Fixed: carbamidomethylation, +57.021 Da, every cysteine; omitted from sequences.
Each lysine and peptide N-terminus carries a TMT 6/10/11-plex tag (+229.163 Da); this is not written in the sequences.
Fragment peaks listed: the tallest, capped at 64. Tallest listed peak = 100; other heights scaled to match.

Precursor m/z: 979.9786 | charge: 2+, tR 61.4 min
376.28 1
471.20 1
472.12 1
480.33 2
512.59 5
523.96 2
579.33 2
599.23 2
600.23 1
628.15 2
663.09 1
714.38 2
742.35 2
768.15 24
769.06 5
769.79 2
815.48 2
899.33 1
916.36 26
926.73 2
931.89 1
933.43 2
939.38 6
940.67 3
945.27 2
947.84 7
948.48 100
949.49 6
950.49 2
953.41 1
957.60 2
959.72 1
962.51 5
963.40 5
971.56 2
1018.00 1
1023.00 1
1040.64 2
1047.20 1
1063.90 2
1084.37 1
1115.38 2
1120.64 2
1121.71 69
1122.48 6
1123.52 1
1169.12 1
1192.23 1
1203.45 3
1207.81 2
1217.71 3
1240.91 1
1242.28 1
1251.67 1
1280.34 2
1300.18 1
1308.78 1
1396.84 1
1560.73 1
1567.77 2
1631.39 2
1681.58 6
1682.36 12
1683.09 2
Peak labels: b3 at 579.33, b7 at 939.38
Plausible peptides:
  SYVSSGEM(+15.99)M(+15.99)VGGLAPGR 50%
  SYVSSGEMM(+15.99)VGGLAP(+15.99)GR 5%
Positional isomers that this scan does not fully resolve.

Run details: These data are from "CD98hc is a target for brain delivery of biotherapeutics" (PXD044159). The sample is from Homo sapiens. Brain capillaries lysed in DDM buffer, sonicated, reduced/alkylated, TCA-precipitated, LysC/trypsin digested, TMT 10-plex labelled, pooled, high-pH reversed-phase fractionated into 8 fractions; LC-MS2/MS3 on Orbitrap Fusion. Proteins were subjected to digestion with trypsin. The instrument was Orbitrap Fusion, and the fragmentation method was CID. MS2 resolution: low (0.5 m/z tolerance).